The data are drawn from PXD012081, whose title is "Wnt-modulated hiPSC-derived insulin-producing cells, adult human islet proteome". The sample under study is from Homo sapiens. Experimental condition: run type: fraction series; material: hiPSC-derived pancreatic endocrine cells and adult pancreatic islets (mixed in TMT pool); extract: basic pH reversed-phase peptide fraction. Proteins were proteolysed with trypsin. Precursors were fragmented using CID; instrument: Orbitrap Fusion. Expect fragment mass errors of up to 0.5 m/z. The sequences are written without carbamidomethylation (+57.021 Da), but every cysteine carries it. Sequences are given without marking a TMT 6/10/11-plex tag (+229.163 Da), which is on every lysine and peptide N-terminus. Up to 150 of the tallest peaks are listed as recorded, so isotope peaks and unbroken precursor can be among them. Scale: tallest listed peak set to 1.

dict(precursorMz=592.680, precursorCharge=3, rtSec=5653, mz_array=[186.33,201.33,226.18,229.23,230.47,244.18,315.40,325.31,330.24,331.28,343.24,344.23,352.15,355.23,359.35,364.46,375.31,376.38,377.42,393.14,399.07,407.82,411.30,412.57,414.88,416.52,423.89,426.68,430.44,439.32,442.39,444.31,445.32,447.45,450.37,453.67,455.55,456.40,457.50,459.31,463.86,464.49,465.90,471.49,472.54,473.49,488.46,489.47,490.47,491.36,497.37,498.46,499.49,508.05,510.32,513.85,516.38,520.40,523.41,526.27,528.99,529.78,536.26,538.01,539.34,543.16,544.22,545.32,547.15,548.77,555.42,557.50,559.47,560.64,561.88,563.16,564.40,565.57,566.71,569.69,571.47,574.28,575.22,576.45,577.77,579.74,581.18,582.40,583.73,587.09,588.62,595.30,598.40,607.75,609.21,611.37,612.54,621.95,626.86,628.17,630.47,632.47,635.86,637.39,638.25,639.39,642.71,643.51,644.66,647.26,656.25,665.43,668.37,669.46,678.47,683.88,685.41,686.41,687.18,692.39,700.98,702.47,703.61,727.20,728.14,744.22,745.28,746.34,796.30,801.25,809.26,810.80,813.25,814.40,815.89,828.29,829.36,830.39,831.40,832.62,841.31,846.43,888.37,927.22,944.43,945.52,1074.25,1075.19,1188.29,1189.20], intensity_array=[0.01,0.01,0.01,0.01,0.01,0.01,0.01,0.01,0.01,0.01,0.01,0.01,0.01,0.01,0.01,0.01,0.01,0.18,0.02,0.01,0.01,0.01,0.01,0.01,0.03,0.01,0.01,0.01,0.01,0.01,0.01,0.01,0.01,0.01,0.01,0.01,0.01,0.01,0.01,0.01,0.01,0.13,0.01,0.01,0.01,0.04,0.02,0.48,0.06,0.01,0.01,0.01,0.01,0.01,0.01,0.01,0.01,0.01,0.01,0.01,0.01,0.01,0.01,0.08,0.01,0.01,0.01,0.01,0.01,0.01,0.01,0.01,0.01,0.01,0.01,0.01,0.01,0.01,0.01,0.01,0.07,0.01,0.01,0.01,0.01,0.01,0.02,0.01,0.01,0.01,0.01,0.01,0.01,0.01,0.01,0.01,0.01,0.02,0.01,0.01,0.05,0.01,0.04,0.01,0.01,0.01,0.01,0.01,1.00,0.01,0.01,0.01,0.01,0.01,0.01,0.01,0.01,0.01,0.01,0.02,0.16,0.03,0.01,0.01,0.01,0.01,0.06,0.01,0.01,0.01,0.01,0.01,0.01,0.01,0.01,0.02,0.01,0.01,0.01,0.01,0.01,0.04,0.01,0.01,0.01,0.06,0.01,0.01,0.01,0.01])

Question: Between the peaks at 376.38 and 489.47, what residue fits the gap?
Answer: The observed gap, 113.09, agrees with the residue mass of leucine or isoleucine (L/I), 113.08.

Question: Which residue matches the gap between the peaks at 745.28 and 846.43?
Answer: Gap: 101.15 | Match: threonine (T) | Residue mass: 101.05

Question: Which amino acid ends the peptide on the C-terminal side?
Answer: K, lysine.

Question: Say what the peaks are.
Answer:
644.66 → b(10)^2
489.47 → y(2)
376.38 → y(1)
700.98 → b(11)^2
464.49 → b(7)-18^2
538.01 → b(8)^2
571.47 → y(3)-17
490.47 → y(2)+i
745.28 → b(5)
945.52 → b(7)
473.49 → b(7)^2
846.43 → b(6)
414.88 → b(6)-18^2
702.47 → y(4)
377.42 → y(1)+i
746.34 → b(5)+i
703.61 → y(4)+i

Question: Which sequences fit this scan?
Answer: AEDTVTVENVLK
Match confidence: probable, 90%

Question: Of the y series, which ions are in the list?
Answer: y1, y2 and y4.

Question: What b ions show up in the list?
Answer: b5, b6, b7, b8, b10 and b11.